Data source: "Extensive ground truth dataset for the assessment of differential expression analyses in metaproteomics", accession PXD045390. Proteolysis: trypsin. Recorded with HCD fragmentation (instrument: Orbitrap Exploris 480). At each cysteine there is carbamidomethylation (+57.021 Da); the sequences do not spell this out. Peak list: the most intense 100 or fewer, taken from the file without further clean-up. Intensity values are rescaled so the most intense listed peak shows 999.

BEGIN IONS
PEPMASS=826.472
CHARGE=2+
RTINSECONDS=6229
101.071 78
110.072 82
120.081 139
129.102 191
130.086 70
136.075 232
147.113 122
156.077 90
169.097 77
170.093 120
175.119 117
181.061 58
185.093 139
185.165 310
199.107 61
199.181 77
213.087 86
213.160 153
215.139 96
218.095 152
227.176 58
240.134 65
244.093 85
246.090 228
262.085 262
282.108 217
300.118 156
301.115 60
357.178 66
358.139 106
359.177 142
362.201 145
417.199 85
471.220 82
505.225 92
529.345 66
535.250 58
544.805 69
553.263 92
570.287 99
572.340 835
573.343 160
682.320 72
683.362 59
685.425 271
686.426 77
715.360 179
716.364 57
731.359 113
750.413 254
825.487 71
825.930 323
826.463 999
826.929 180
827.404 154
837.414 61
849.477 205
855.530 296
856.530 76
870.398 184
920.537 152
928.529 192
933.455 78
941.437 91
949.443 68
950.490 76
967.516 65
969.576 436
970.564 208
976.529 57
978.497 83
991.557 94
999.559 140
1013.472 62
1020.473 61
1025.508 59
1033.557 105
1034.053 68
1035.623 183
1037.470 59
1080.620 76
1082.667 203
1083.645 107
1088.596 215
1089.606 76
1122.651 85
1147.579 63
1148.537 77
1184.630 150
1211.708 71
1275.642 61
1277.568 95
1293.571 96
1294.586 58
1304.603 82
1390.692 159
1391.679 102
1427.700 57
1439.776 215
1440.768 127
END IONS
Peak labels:
- 147.113: y1 +K
- 362.201: y4 +SGA
- 572.340: y6 +PI
- 685.425: y7 +I
- 855.530: y9 +GI
- 969.576: y10 +N
- 1082.667: y11 +L
- 1211.708: y12 +E
- 1439.776: y15 +GGN
- 213.160: b2 +IV
- 570.287: b6
- 683.362: b7 +L
- 967.516: b10 +NGI
- 1080.620: b11 +I
- 129.102: y1-H2O
- 130.086: y1-NH3
- 553.263: b6-NH3
- 837.414: b9-NH3
- 950.490: b10-NH3
- 185.165: a2
- 301.115: int. GNE
- 357.178: int. NEL
- 358.139: int. GGNE
- 471.220: int. NELN
- 573.343: y6 iso1
- 686.426: y7 iso1
- 856.530: y9 iso1
- 1440.768: y15 iso1
First choice: IVGGNELNGIIPISGAK
How sure: 0.99
Mods: none; Elemental formula: C73H126N20O23; Theoretical neutral mass: 1650.9305 Da; Cleavages seen: 9 of 16; Neutral mass: 1650.929 Da
Probable second peptide in the scan: NM(+15.99)IEQSSMPIFMAH (2+, m/z 826.37): y1 156.077, b2 262.085, y4 505.225, y6 715.360, y11 1277.568, b11 1294.586